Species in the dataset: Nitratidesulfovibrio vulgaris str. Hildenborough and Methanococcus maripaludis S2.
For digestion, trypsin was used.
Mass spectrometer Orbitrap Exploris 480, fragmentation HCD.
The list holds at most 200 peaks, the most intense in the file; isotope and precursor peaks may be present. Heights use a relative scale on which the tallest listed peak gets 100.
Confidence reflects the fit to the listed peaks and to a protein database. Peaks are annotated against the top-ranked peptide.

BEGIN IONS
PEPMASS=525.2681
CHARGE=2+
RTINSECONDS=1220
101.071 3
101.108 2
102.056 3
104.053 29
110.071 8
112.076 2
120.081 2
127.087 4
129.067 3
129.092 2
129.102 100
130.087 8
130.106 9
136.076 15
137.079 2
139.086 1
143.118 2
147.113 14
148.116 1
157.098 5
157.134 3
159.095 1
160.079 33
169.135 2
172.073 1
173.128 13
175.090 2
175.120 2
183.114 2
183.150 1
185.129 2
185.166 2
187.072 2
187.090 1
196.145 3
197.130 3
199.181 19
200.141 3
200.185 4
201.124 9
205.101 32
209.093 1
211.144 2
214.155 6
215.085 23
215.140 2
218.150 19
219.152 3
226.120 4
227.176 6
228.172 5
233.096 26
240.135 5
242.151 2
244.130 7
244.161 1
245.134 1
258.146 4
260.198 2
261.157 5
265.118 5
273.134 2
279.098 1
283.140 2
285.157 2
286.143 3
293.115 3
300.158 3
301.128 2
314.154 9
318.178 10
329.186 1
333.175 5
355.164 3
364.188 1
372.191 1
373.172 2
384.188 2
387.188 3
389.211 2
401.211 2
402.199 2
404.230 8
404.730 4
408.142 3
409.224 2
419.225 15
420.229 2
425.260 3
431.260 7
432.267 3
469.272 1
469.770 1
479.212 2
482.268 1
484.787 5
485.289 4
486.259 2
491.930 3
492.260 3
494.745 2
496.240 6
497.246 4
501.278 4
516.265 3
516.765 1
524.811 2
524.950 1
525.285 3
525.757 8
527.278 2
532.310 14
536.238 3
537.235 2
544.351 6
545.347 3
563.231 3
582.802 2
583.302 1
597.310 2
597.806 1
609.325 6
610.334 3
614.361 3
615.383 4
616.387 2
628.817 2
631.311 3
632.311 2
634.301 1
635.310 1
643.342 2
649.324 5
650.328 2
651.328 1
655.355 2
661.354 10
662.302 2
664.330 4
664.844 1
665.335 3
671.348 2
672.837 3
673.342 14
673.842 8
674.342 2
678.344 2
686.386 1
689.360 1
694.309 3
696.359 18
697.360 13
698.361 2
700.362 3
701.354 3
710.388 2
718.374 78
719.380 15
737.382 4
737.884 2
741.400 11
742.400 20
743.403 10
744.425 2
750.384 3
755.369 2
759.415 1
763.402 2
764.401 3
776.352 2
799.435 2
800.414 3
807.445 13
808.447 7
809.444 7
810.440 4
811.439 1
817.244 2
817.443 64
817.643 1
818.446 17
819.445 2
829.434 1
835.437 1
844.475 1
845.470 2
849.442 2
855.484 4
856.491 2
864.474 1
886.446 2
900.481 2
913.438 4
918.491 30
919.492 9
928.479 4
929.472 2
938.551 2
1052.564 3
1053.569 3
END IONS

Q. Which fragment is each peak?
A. 129.102 (y(1)-H2O) | 718.374 (y(7)) | 817.443 (y(8)) | 205.101 (a(2)) | 918.491 (y(9)) | 104.053 (M immonium) | 233.096 (b(2)) | 215.085 (b(2)-H2O) | 818.446 (y(8) 13C) | 419.225 (y(4)) | 719.380 (y(7) 13C) | 147.113 (y(1)) | 532.310 (y(5)) | 173.128 (int TV-CO) | 661.354 (y(6)) | 318.178 (y(3)) | 201.124 (int TV) | 919.492 (y(9) 13C) | 314.154 (b(3)-H2O) | 130.106 (y(1)-H2O 13C) | 130.087 (y(1)-NH3) | 244.130 (y(2)-NH3) | 261.157 (y(2)) | 157.098 (int VG) | 258.146 (y(5)-NH3^2+) | 700.362 (y(7)-H2O) | 387.188 (int TVGE) | 197.130 (int LT-H2O) | 102.056 (E immonium) | 631.311 (b(6)) | 701.354 (y(7)-NH3) | 300.158 (int GEL) | 516.265 (precursor-H2O^2+) | 800.414 (y(8)-NH3) | 183.114 (int TV-H2O) | 409.224 (y(8)^2+) | 402.199 (y(4)-NH3) | 187.072 (int GE) | 401.211 (y(4)-H2O) | 420.229 (y(4) 13C) | 101.108 (K immonium) | 900.481 (y(9)-H2O) | 643.342 (y(6)-H2O) | 799.435 (y(8)-H2O) | 819.445 (y(8) 13C2) | 215.140 (int LT) | 632.311 (b(6) 13C) | 148.116 (y(1) 13C) | 516.765 (precursor-H2O^2+ 13C) | 172.073 (int GN) | 245.134 (y(2)-NH3 13C)

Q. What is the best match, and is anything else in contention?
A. MTVGELTGNK - near certain, 99%
Another precursor seems to contribute: VKYEDKISLYDAK, charge 3, m/z 524.62; its peaks: 218.150 (y(2)) | 228.172 (b(2)) | 333.175 (y(3)) | 496.240 (y(4)) | 609.325 (y(5)) | 696.359 (y(6)) | 763.402 (b(6)) | 809.444 (y(7)) | 1052.564 (y(9))